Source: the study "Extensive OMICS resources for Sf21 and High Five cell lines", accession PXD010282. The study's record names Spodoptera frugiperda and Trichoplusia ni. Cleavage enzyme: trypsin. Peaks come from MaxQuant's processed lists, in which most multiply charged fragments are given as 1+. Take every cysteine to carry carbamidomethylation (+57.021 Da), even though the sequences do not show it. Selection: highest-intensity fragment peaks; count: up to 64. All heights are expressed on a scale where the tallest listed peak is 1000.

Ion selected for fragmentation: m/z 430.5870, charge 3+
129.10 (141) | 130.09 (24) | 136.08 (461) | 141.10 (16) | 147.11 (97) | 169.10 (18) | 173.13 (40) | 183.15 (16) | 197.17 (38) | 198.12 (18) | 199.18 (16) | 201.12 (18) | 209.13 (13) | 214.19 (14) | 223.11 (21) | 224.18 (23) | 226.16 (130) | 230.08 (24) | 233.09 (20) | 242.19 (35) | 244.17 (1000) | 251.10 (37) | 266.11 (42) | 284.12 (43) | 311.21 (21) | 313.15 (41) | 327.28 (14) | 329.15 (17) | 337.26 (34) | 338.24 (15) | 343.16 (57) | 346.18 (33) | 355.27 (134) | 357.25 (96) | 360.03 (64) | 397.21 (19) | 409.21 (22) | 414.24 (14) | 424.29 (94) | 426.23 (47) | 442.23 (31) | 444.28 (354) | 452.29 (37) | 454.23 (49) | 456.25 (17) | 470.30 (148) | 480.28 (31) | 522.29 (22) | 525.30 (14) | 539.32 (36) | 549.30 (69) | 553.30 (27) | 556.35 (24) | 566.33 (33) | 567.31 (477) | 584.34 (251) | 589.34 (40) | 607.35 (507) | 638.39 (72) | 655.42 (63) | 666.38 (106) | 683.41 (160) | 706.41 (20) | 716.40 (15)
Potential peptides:
1) KLIDNVYSLPK	0.99
PTMs: none | Theoretical neutral mass: 1288.7391 Da | Intensity explained: 84% | Bond coverage: 9 of 10 | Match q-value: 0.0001 | Protein match: glutathione transferase (LOC113497263, A0A7E5VWQ0) | Observed mass: 1288.739 Da | Stretches of unproven order: K1-L2
Peak assignments:
129.10	y1-H2O
130.09	y1-NH3
136.08	Imm-Y
147.11	y1
173.13	SL-CO internal
201.12	SL internal
214.19	a2
223.11	YS-CO internal
224.18	b2-H2O
226.16	y2-H2O
230.08	DN internal
233.09	YS-H2O internal
242.19	b2
244.17	y2
251.10	YS internal
327.28	a3
329.15	DNV internal
337.26	b3-H2O
338.24	b3-NH3
343.16	IDN internal
355.27	b3
357.25	y3
442.23	IDNV internal
444.28	y4
452.29	b4-H2O
456.25	LIDN internal
470.30	b4
556.35	a5
566.33	b5-H2O
567.31	b5-NH3
584.34	b5
589.34	y5-H2O
607.35	y5
655.42	a6
666.38	b6-NH3
683.41	b6
706.41	y6